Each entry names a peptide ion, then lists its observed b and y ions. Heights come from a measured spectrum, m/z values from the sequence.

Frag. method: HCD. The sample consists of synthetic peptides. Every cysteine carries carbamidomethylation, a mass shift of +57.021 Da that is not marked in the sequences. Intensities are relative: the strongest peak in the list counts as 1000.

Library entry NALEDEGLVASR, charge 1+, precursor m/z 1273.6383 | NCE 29
175.119|180 [y1] 262.151|40 [y2]
299.171|20 [b3] 333.188|60 [y3]
428.214|20 [b4] 432.257|30 [y4]
543.241|20 [b5] 545.341|20 [y5]
602.362|430 [y6] 672.284|30 [b6]
729.305|60 [b7] 731.405|1000 [y7]
842.389|100 [b8] 846.432|220 [y8]
941.457|50 [b9] 975.474|20 [y9]
1012.495|30 [b10] 1088.558|40 [y10]
1159.595|40 [y11]

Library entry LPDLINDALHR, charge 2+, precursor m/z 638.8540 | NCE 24
175.119|100 [y1] 211.144|67 [b2]
312.178|67 [y2] 326.171|167 [b3]
439.255|167 [b4] 476.272|67 [y8++]
496.299|100 [y4] 533.786|133 [y9++]
552.339|100 [b5] 582.312|1000 [y10++]
611.326|67 [y5] 725.369|333 [y6]
781.409|33 [b7] 838.453|233 [y7]
951.537|100 [y8] 1066.564|167 [y9]
1102.589|33 [b10]

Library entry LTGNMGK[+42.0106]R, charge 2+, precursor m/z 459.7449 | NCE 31
175.119|80 [y1] 215.139|160 [b2]
324.168|10 [y5++] 345.224|30 [y2]
402.246|280 [y3] 533.286|170 [y4]
647.329|120 [y5] 704.351|1000 [y6]
805.398|490 [y7]